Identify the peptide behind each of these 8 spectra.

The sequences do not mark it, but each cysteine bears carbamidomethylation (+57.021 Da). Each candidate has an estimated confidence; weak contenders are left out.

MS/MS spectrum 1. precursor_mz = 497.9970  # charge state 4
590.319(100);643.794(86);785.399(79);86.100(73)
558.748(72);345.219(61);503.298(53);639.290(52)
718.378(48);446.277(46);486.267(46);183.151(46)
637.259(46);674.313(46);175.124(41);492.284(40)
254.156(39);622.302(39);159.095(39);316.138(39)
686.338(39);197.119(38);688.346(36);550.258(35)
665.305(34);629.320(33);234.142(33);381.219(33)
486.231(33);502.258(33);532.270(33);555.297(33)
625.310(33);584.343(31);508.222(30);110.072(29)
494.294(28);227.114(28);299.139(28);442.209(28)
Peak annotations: {"345.219": "y3 +LGR", "446.277": "y4 +T", "503.298": "y5 +G", "590.319": "y6 +S", "637.259": "b7", "508.222": "b11^2", "558.748": "b12^2 +T", "643.794": "b14^2 +LG", "486.267": "y5-NH3", "110.072": "Imm-H"}
Hits: {"GPSHSGNPSHGTLGLSGTLGR": "probable, 90%"}
Taxon: Homo sapiens; Precursor neutral mass: 1987.959 Da

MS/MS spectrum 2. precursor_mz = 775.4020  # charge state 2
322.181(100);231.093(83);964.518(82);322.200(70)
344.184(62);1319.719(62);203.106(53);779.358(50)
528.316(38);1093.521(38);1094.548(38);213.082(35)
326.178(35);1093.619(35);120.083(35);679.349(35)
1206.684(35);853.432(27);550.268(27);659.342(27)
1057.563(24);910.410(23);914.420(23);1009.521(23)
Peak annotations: {"322.181": "y2 +FR", "679.349": "y5 +EID", "964.518": "y8 +TLA", "1319.719": "y11 +LLE", "344.184": "b3 +TEL", "326.178": "b3-H2O", "203.106": "a2", "120.083": "Imm-F"}
Hits: {"TELLETLAEIDFR": "probable, 90%"}
Taxon: Homo sapiens; Precursor neutral mass: 1548.789 Da

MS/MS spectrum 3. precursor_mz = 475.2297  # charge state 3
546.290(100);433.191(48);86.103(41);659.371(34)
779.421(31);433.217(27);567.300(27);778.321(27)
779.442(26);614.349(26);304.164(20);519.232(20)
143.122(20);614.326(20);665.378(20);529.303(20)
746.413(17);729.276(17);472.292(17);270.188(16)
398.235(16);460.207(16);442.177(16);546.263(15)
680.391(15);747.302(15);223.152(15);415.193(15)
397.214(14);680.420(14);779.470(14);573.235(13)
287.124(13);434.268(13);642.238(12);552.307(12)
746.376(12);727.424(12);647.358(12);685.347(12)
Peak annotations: {"304.164": "y2 +ER", "546.290": "y4 +LE", "659.371": "y5 +I", "746.413": "y6 +S", "460.207": "b5", "415.193": "y3-H2O", "573.235": "b6-H2O", "747.302": "b8-H2O"}
Hits: {"TGTAEMSSILEER": "probable, 90%"}
Taxon: Homo sapiens; Precursor neutral mass: 1422.667 Da

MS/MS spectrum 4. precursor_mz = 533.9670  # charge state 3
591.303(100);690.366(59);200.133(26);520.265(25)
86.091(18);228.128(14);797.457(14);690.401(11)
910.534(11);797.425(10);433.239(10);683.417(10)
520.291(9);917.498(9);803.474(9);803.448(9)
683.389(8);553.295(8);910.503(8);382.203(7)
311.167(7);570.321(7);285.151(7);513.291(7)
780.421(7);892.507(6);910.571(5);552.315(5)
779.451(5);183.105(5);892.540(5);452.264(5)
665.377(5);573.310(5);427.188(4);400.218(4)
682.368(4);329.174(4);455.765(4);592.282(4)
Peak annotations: {"433.239": "y5", "520.265": "y6 +S", "591.303": "y7 +A", "690.366": "y8 +V", "803.474": "y9 +L", "917.498": "y10 +N", "400.218": "b4", "570.321": "b6 +LG", "683.417": "b7 +L", "797.457": "b8 +N", "910.534": "b9 +L", "573.310": "y7-H2O", "311.167": "b3-H2O", "382.203": "b4-H2O", "552.315": "b6-H2O", "553.295": "b6-NH3", "779.451": "b8-H2O", "780.421": "b8-NH3", "892.540": "b9-H2O"}
Hits: {"NLTALGLNLVASGGTAK": "confident, 99%"}
Taxon: Homo sapiens; Precursor neutral mass: 1598.879 Da

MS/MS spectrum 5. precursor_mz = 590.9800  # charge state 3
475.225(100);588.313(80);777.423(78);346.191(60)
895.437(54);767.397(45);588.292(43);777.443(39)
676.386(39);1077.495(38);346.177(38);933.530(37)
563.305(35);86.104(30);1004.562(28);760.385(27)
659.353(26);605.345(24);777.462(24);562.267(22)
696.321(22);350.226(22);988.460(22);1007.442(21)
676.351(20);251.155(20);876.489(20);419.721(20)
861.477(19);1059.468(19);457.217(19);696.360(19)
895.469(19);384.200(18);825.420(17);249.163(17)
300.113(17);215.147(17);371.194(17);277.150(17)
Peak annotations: {"563.305": "y5", "676.386": "y6 +I", "777.443": "y7 +T", "876.489": "y8 +V", "933.530": "y9 +G", "1004.562": "y10 +A", "696.360": "b6", "767.397": "b7 +A", "384.200": "b7^2", "419.721": "b8^2 +A", "895.437": "b9 +G", "659.353": "y6-NH3"}
Hits: {"HIVVSCAAGVTISSIEK": "probable, 90%"}
Taxon: Homo sapiens; Precursor neutral mass: 1769.918 Da

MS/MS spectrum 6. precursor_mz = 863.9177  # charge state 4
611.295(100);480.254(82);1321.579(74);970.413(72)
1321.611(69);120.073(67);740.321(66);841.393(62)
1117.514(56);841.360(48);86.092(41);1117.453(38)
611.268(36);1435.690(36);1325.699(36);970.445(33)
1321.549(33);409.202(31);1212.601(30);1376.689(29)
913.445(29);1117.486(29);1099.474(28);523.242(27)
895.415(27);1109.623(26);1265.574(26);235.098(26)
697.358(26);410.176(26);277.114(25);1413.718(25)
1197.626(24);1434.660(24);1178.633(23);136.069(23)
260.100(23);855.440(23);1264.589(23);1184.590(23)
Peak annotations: {"480.254": "y4", "611.295": "y5 +M", "841.393": "y7 +TE", "970.445": "y8 +E", "1117.486": "y9 +F", "1264.589": "y10 +F", "1321.579": "y11 +G", "1434.660": "y12 +I", "913.445": "b8", "1212.601": "b10 +WI", "1325.699": "b11 +L", "1099.474": "y9-H2O", "523.242": "b5-H2O", "740.321": "b7-NH3", "895.415": "b8-H2O", "697.358": "internal PNITDR"}
Hits: {"ESPNITDRWILSFMQSLIGFFETEMAAYR": "probable, 90%"}
Taxon: Homo sapiens; Precursor neutral mass: 3451.642 Da

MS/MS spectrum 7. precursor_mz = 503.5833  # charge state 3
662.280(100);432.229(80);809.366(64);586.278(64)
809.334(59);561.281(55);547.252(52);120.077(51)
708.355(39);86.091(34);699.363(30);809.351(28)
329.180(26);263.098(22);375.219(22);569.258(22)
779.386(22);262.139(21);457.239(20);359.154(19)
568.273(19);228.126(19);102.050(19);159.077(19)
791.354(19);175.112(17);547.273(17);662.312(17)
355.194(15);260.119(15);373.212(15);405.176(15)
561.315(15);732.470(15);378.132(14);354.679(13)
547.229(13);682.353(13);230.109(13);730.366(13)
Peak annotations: {"262.139": "y2 +DK", "375.219": "y3 +I", "159.077": "b2 +TG", "260.119": "b3 +T", "373.212": "b4 +L", "730.366": "b7 +VEE", "355.194": "b4-H2O"}
Hits: {"TGTLVEEAFWIDK": "probable, 90%"}
Taxon: Homo sapiens; Precursor neutral mass: 1507.728 Da

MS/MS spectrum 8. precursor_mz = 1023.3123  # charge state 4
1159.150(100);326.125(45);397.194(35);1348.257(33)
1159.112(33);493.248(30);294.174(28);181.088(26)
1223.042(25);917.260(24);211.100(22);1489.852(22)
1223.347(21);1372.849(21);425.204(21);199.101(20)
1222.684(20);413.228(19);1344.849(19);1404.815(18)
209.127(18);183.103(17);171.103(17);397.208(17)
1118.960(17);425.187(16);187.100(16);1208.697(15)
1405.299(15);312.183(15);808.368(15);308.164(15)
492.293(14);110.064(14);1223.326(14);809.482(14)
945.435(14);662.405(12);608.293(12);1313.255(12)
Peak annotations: {"608.293": "y6", "808.368": "y8 +AE", "945.435": "y9 +H", "1159.150": "y22^2", "1208.697": "y23^2 +V", "1348.257": "y26^2 +AAH", "1404.815": "y27^2 +L", "1489.852": "y29^2 +GI", "1118.960": "y33^3", "1222.684": "y36^3 +PTL", "425.204": "b4", "397.208": "a4"}
Hits: {"(-17.03)-QVDVPTLTGAFGILAAHVPTLQVLRPGLVVVHAEDGTTSK": "probable, 90%"}
Taxon: Homo sapiens; Precursor neutral mass: 4089.220 Da

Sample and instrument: Origin (species): Homo sapiens. Protease: trypsin. Analysis was carried out on TripleTOF 5600.